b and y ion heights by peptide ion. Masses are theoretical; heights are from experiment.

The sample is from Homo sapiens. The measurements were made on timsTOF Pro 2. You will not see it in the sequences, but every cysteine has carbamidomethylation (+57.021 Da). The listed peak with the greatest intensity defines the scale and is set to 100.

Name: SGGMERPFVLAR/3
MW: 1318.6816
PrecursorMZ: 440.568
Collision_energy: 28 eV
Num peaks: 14
246.156 31 y2
333.123 35 b4
359.240 50 y3
458.309 16 y4
494.290 92 y8++
559.811 54 y9++
588.321 74 y10++
605.377 28 y5
616.832 100 y11++
618.266 41 b6
702.430 45 y6
862.388 26 b8
987.573 19 y8
1145.577 28 b11

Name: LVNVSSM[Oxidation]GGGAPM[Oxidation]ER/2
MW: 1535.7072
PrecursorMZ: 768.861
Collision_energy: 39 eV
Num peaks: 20
304.162 86 y2
327.203 44 b3
426.271 49 b4
513.303 40 b5
548.250 85 y4
600.335 37 b6
619.287 37 y5
676.308 65 y6
733.330 80 y7
747.371 35 b7
790.351 66 y8
804.392 47 b8
861.413 100 b9
918.435 50 b10
937.387 45 y9
989.472 45 b11
1024.419 56 y10
1111.451 54 y11
1210.519 42 y12
1324.562 23 y13

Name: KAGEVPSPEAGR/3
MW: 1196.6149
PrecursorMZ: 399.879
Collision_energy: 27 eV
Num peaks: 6
432.220 90 y4
485.272 100 b5
529.273 36 y5
616.305 62 y6
669.357 50 b7
713.358 69 y7